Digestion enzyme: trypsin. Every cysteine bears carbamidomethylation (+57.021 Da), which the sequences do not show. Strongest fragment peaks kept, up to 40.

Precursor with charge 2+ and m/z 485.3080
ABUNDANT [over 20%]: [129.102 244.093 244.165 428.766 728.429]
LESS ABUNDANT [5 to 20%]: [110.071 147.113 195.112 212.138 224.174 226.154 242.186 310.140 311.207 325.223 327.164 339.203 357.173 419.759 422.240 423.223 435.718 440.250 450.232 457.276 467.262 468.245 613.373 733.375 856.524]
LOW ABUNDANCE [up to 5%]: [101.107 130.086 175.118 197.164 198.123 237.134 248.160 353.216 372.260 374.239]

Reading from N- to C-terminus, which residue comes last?
K, lysine.

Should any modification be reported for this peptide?
No, nothing to report.

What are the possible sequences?
  IKDQLKPK 0.99

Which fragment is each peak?
- 101.107: immonium K
- 129.102: y1-H2O
- 130.086: y1-NH3
- 147.113: y1
- 224.174: b2-H2O
- 226.154: y2-H2O
- 242.186: b2
- 244.165: y2
- 339.203: b3-H2O
- 372.260: y3
- 419.759: y7-H2O^2
- 428.766: y7^2
- 467.262: b4-H2O
- 468.245: b4-NH3
- 728.429: y6
- 856.524: y7

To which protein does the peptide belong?
Prominin-1 (Prom1, O54990), residues 242 to 249.